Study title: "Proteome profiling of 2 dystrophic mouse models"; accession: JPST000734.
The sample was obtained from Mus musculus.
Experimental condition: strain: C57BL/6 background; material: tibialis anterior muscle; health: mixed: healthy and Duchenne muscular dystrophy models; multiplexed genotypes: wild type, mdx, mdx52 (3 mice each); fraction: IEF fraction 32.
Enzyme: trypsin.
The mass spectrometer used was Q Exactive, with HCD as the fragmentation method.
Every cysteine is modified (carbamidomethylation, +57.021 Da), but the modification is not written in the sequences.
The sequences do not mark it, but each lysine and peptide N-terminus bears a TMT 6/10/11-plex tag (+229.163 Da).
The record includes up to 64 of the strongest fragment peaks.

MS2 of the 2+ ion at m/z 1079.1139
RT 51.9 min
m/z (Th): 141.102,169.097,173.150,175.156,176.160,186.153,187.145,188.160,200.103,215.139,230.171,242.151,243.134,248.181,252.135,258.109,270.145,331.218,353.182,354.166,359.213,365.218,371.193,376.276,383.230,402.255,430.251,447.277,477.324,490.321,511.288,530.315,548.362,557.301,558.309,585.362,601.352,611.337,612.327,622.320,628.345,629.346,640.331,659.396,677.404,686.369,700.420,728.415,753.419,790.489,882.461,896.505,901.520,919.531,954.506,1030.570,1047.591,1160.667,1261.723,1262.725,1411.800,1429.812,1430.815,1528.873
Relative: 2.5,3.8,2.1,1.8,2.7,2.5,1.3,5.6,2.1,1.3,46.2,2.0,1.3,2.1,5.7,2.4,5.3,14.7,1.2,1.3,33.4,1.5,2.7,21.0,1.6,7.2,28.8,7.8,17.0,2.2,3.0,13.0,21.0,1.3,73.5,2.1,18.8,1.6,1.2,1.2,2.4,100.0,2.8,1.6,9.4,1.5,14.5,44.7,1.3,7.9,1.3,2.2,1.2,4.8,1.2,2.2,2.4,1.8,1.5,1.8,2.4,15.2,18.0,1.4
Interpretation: EAQAVPATLQELEATK
Match probability: 99%
Alternatives: none
Mods: only the fixed ones
Elemental formula: C89[13C]8H163N21[15N]2O31
Share of listed intensity explained: 93%
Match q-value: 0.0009
Species: Mus musculus
Stretches of unproven order: P6-A7
Assignments:
m/z 376.276: y1
m/z 477.324: y2
m/z 548.362: y3
m/z 677.404: y4
m/z 790.489: y5
m/z 919.531: y6
m/z 1047.591: y7
m/z 1160.667: y8
m/z 1261.723: y9
m/z 1429.812: y11
m/z 1528.873: y12
m/z 359.213: b1
m/z 430.251: b2
m/z 558.309: b3
m/z 629.346: b4
m/z 728.415: b5
m/z 896.505: b7
m/z 659.396: y4-H2O
m/z 901.520: y6-H2O
m/z 1030.570: y7-NH3
m/z 1411.800: y11-H2O
m/z 611.337: b4-H2O
m/z 331.218: a1
m/z 402.255: a2
m/z 530.315: a3
m/z 601.352: a4
m/z 700.420: a5
m/z 141.102: PA-CO internal
m/z 169.097: PA internal
m/z 187.145: TL-CO internal
m/z 200.103: AQ internal
m/z 215.139: TL internal
m/z 242.151: LQ internal
m/z 243.134: EL internal
m/z 252.135: PAT-H2O internal
m/z 258.109: QE internal
m/z 270.145: PAT internal
m/z 353.182: LQE-H2O internal
m/z 371.193: LQE internal
m/z 383.230: PATL internal
m/z 511.288: PATLQ internal
m/z 640.331: PATLQE internal
m/z 230.171: whole tag
m/z 1262.725: y9 iso1
m/z 1430.815: y11 iso1